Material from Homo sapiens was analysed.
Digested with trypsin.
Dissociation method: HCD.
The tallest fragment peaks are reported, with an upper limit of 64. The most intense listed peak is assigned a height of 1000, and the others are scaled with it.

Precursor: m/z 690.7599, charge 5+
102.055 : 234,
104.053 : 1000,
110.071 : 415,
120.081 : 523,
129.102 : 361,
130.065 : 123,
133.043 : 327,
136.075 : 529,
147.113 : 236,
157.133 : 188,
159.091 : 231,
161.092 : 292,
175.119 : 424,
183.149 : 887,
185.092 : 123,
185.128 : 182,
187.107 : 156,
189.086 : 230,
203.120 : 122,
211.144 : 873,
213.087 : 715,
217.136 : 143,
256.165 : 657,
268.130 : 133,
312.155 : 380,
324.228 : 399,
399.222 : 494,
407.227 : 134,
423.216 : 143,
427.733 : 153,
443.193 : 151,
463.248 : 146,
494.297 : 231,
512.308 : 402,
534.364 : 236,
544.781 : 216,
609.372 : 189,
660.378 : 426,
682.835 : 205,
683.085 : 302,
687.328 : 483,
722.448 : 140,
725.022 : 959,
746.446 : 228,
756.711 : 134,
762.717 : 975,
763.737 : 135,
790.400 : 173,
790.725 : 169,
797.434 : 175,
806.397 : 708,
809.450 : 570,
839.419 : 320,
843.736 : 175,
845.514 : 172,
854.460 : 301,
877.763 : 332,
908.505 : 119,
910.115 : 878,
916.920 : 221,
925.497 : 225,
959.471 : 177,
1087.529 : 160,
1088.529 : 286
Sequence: TSPILPLPDVMLLARPATGC[Carbamidomethyl]EEYAGHGQATKR (0.99)
Mods: carbamidomethylation on C20
Chemical formula: C150H245N43O46S2
Precursor error: +1.0 ppm
Intensity explained: 72%
Cleavages seen: 17 of 31
Protein: Golgi-associated RAB2 interactor protein 4 (GARIN4, Q8IYT1)
Marked peaks: y1 +R = 175.119, y6 = 660.378, y7 +H = 797.434, y8 +G = 854.460, y8^2 = 427.733, y9 +A = 925.497, y9^2 = 463.248, y10^2 +Y = 544.781, y17^2 = 916.920, y19^3 +AR = 687.328, y20^3 +L = 725.022, y21^3 +L = 762.717, y22^3 +M = 806.397, y23^3 +V = 839.419, y24^3 +D = 877.763, y25^3 +P = 910.115, b2 +TS = 189.086, b4 +PI = 399.222, b5 +L = 512.308, b7 +PL = 722.448, b3-H2O = 268.130, b5-H2O = 494.297, a2 = 161.092, LA-CO internal = 157.133, PI-CO internal = 183.149, SP internal = 185.092, LA internal = 185.128, PI internal = 211.144, PD internal = 213.087, PDV internal = 312.155, PIL internal = 324.228, PDVM internal = 443.193, PILPL internal = 534.364, Imm-E = 102.055, Imm-M = 104.053, Imm-H = 110.071, Imm-C(cam) = 133.043, Imm-Y = 136.075